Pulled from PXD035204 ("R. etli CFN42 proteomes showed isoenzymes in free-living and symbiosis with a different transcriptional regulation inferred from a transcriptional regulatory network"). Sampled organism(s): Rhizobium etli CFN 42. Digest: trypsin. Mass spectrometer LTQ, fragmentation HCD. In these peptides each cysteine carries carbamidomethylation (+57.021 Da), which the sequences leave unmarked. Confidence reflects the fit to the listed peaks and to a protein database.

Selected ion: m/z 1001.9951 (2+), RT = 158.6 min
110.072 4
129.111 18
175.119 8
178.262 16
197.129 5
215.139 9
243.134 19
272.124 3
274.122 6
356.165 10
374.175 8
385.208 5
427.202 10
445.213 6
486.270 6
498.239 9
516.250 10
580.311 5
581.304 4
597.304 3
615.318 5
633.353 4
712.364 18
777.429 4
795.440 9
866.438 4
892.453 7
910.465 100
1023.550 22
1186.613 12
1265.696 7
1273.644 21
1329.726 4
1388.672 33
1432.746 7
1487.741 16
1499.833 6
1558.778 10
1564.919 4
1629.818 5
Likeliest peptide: ELMAAVDSYIPTPERPVD
Reliability: 99%
Elemental formula: C88H139N21O30S | Monoisotopic mass: 2001.9717 Da | Bond coverage: 12 of 17 | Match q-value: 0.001 | Termini: one end was not made by the enzyme | Order not shown by the fragments: E1-L2, P11-T12, R15-D18
Peaks accounted for: [(197.129, "int. PV"), (215.139, "a2"), (243.134, "b2"), (274.122, "int. MAA"), (356.165, "b3-18"), (374.175, "b3"), (427.202, "b4-18"), (445.213, "b4"), (486.270, "y4"), (498.239, "b5-18"), (516.250, "b5"), (581.304, "int. PTPER"), (597.304, "b6-18"), (615.318, "b6"), (712.364, "y6"), (892.453, "y8-18"), (910.465, "y8"), (1023.550, "y9"), (1186.613, "y10"), (1273.644, "y11"), (1388.672, "b13"), (1487.741, "y13"), (1558.778, "y14"), (1629.818, "y15")]